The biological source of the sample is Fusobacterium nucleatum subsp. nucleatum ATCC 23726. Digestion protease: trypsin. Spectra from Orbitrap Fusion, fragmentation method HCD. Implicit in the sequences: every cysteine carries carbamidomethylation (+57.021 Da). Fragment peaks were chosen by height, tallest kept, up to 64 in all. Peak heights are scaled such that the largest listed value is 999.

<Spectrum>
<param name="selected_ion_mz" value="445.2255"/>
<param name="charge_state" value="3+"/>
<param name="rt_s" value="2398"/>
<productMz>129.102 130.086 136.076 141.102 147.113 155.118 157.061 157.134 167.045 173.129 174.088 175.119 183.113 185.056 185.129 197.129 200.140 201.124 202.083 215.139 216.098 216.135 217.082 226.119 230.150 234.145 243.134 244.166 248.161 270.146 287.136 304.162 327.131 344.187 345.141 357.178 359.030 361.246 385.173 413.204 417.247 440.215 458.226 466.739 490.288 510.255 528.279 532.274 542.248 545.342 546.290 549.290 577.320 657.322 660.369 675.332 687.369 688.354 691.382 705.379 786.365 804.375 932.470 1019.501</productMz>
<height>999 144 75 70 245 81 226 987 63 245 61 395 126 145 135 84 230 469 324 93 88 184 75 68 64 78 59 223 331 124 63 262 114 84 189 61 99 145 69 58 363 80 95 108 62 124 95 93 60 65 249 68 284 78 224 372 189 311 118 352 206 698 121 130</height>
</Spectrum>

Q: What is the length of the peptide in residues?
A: 11 residues in total.

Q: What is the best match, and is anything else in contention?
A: SNLSKEEEIER
How sure: confident, 99%

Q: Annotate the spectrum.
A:
ion	m/z
a2	174.088
y1	175.119
b2-17	185.056
b2	202.083
y2-17	287.136
y2	304.162
b4-17	385.173
y3	417.247
y7-17^2	458.226
y7^2	466.739
y8^2	510.255
y4-18	528.279
y4	546.290
y5-18	657.322
y5	675.332
y6-18	786.365
y6	804.375
y7	932.470
y8	1019.501

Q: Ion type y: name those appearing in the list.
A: y1, y2, y3, y4, y5, y6, y7 and y8.

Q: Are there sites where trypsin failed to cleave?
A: Missed cleavages: 1; C-terminal to K5.